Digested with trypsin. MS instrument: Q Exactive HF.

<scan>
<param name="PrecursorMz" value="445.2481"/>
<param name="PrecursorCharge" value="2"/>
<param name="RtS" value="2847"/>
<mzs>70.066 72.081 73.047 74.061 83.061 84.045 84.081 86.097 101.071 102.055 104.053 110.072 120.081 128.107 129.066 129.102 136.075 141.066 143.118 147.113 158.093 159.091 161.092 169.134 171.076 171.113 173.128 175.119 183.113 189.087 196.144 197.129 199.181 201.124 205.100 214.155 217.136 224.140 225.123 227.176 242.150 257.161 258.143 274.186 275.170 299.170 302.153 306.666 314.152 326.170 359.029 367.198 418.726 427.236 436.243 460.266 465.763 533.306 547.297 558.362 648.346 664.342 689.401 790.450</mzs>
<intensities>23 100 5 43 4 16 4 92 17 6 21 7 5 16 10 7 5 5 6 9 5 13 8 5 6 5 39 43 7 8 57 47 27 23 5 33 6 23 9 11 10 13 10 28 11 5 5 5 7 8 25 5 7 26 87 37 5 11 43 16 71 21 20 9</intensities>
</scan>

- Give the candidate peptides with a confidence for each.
  #1 QLTSWVR (prob. 0.99)

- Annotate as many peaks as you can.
  72.081 imm. V, 74.061 imm. T, 84.045 imm. Q-17, 86.097 imm. L/I, 101.071 a1, 158.093 y1-17, 159.091 imm. W, 161.092 internal TS-28, 171.076 internal TS-18, 175.119 y1, 189.087 internal TS, 214.155 a2, 224.140 b2-18, 225.123 b2-17, 242.150 b2, 257.161 y2-17, 274.186 y2, 326.170 b3-17, 436.243 precursor-18(2+), 460.266 y3, 547.297 y4, 648.346 y5

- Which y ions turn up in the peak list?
  y1, y2, y3, y4 and y5.

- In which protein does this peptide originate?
  Hydroxyproline dehydrogenase (PRODH2, A6QQ74), residues 172 to 178.

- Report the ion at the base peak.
  Ion: imm. V. m/z: 72.081. Corresponds to the immonium ion of valine.